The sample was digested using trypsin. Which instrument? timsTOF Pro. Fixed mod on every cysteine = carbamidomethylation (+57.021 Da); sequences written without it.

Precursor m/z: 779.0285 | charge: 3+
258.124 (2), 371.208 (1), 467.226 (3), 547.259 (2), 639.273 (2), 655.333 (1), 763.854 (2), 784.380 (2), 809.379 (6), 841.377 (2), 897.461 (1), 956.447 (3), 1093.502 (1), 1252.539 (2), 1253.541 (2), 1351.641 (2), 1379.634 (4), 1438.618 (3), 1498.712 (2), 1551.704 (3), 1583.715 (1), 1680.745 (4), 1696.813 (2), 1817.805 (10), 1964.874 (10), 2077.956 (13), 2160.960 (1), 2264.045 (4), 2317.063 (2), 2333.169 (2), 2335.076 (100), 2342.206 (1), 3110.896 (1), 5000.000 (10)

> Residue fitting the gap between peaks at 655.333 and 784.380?
The gap equals 129.047 and corresponds to glutamate (E), which has a residue mass of 129.043.

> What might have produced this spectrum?
AWLFHEIGQCHFGLGDYER [very strong, 99%]

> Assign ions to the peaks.
467.23 y3; 639.27 y5; 809.38 y7; 956.45 y8; 1093.50 y9; 547.26 y9++; 1253.54 y10; 1438.62 y12; 1551.70 y13; 1680.75 y14; 1817.81 y15; 1964.87 y16; 2077.96 y17; 2264.05 y18; 258.12 b2; 371.21 b3; 655.33 b5; 784.38 b6; 897.46 b7; 1379.63 b11; 763.85 b12++; 1583.72 b13; 1696.81 b14; 2160.96 b18; 1351.64 a11; 2335.08 prec